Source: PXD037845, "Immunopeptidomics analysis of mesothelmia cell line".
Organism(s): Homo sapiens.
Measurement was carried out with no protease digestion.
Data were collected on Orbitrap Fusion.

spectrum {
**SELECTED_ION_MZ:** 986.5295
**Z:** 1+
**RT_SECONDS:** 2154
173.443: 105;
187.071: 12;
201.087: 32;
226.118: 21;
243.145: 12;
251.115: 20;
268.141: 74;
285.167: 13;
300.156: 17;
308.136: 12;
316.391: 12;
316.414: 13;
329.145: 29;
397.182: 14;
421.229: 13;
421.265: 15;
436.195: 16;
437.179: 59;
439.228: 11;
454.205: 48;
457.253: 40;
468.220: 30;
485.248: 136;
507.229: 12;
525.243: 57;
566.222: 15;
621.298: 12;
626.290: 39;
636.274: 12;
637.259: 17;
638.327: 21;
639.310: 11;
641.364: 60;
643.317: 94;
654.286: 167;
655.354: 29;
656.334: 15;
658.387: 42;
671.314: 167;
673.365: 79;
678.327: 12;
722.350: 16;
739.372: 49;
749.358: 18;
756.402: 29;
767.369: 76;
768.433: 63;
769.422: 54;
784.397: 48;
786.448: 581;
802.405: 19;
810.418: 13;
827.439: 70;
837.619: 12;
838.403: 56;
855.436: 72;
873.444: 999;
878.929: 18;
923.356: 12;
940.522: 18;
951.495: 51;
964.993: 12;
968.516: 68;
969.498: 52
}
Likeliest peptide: AEQRGELAI, 0.75; alternatively AEQRGELAL, 0.25
These differ only by I and L, which have the same mass.
Observed mass: 985.522 Da
Peak assignments for the first candidate: 658.39 [y(6)], 786.45 [y(7)], 201.09 [b(2)], 329.15 [b(3)], 485.25 [b(4)], 671.31 [b(6)], 784.40 [b(7)], 855.44 [b(8)], 641.36 [y(6)-NH3], 768.43 [y(7)-H2O], 769.42 [y(7)-NH3], 468.22 [b(4)-NH3], 525.24 [b(5)-NH3], 654.29 [b(6)-NH3], 767.37 [b(7)-NH3], 838.40 [b(8)-NH3], 457.25 [a(4)], 643.32 [a(6)], 756.40 [a(7)], 827.44 [a(8)], 968.52 [p-H2O], 969.50 [p-NH3], 187.07 [internal GE], 285.17 [internal QR], 300.16 [internal GEL]